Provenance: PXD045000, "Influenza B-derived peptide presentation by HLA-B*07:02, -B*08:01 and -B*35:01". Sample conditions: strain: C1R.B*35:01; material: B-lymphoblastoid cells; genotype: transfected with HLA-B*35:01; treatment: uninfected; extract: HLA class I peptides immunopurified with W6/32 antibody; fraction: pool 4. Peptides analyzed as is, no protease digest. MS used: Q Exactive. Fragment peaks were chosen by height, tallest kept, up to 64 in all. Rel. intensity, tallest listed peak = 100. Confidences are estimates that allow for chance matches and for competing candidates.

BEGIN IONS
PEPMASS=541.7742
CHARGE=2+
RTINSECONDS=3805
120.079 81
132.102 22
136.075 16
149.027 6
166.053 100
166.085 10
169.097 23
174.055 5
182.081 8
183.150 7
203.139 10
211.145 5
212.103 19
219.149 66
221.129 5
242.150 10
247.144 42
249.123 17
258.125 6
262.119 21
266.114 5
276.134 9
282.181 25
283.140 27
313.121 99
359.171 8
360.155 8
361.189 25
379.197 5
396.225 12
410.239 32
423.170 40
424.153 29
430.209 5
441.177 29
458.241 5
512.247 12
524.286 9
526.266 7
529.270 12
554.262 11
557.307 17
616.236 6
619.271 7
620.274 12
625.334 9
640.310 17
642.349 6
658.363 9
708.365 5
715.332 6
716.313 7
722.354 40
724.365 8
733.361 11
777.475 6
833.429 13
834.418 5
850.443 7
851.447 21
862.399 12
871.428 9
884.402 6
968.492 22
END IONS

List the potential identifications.
VFNPAIQFM[Oxidation]
Confidence in the match: 99%

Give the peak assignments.
* 166.053 = y1
* 313.121 = y2
* 441.177 = y3
* 554.262 = y4
* 722.354 = y6
* 247.144 = b2
* 361.189 = b3
* 458.241 = b4
* 529.270 = b5
* 642.349 = b6
* 249.123 = y2-64
* 423.170 = y3-18
* 424.153 = y3-17
* 512.247 = b5-17
* 625.334 = b6-17
* 219.149 = a2
* 169.097 = internal PA
* 212.103 = internal NP
* 242.150 = internal IQ
* 262.119 = internal FN
* 276.134 = internal QF
* 282.181 = internal PAI
* 283.140 = internal NPA
* 359.171 = internal FNP
* 396.225 = internal NPAI
* 410.239 = internal PAIQ
* 430.209 = internal FNPA
* 557.307 = internal PAIQF
* 120.079 = imm F

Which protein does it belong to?
Peroxisomal membrane protein PMP34 (SLC25A17, O43808), residues 176 to 184.

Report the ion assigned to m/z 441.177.
The peak at m/z 441.177 is assigned to y3, which represents the last 3 residues (QFM), charge 1+.

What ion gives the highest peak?
Peak m/z 166.053 -> y1: the last residue (M), charge 1+.

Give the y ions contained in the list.
y1, y2, y3, y4 and y6.